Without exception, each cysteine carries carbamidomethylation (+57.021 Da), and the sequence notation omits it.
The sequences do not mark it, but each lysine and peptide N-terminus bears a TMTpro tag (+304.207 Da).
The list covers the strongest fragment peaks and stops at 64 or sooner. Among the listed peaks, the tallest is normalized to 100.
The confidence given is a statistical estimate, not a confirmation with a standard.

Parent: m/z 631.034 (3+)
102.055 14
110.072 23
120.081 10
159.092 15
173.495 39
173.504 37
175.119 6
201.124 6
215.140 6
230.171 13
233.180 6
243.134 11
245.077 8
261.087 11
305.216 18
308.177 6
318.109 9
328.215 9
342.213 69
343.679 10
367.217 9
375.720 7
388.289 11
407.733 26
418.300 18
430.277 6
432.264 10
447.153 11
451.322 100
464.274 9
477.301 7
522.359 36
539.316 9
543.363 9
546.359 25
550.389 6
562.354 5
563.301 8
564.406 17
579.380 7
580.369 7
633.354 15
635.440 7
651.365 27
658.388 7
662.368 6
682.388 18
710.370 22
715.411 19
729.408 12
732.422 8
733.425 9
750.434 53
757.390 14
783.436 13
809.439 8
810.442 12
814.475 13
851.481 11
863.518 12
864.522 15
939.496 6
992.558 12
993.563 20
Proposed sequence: LQHMILADDVK
Match probability: 0.90
PTMs: only the fixed ones; Formula: C72[13C]14H145N17[15N]4O23S; Share of listed intensity explained: 30%; Organism: Mus musculus; Order not shown by the fragments: A7-D9
Peak assignments: 451.322 (y1), 342.213 (b3^2), 407.733 (b4^2), 546.359 (b2), 110.072 (immonium H), 305.216 (whole tag), 418.300 (b1), 851.481 (y5), 464.274 (b5^2), 550.389 (y2)
Probably mixed in: TASSVIELTCAK, charge 3, m/z 630.03; its peaks: 477.301 (b2), 522.359 (y2), 651.365 (b4), 682.388 (y3), 750.434 (b5), 783.436 (y4), 863.518 (b6), 992.558 (b7)

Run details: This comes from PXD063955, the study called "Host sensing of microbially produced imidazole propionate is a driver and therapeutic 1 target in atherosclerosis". The sample was sourced from Mus musculus. Digested with trypsin. Note that the data were acquired on Orbitrap Fusion with HCD fragmentation.